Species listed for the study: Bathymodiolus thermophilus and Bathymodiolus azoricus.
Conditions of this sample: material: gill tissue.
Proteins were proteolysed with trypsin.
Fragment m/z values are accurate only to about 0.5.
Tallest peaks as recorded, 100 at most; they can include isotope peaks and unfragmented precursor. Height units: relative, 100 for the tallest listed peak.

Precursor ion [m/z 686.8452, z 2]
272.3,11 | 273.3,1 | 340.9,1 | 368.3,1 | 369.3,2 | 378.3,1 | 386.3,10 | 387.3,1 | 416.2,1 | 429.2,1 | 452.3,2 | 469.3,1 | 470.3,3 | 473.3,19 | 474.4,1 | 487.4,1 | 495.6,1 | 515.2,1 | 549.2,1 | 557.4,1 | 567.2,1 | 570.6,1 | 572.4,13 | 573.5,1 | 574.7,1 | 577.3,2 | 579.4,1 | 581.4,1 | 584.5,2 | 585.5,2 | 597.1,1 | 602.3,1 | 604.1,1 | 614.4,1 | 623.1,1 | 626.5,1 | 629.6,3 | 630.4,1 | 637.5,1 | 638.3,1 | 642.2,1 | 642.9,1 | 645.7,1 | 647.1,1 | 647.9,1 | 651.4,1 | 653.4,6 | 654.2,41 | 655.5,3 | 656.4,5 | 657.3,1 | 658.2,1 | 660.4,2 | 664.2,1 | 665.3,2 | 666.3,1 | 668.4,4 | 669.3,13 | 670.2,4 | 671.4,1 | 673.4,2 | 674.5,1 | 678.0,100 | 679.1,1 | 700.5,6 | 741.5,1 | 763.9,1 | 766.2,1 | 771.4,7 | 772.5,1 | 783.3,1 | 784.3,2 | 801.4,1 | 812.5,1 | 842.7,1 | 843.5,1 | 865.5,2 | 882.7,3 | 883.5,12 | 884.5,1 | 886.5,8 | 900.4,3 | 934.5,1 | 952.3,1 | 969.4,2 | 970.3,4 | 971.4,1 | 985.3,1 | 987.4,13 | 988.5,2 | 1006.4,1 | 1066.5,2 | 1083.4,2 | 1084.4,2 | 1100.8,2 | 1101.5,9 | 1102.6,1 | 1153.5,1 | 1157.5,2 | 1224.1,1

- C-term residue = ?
  R (arginine).

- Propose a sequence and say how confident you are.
  QSGLTDAQVSNPR
Conf.: confident, 99%

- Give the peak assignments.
  678.0 p-H2O++, 473.3 y4, 572.4 y5, 987.4 y9 or b10, 883.5 b9-NH3, 272.3 y2, 386.3 y3 or b4, 1101.5 b11, 886.5 y8, 771.4 y7, 700.5 y6, 656.4 b7-NH3, 900.4 b9, 470.3 b5-NH3, 655.5 b7-H2O, 584.5 b6-H2O, 1157.5 y11, 784.3 b8-NH3, 884.5 b9-NH3 iso1, 573.5 y5 iso1, 657.3 b7-NH3 iso1, 1102.6 b11 iso1, 474.4 y4 iso1, 772.5 y7 iso1

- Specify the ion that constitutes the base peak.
  m/z 678.0 is due to p-H2O++, that is, the whole peptide after loss of water.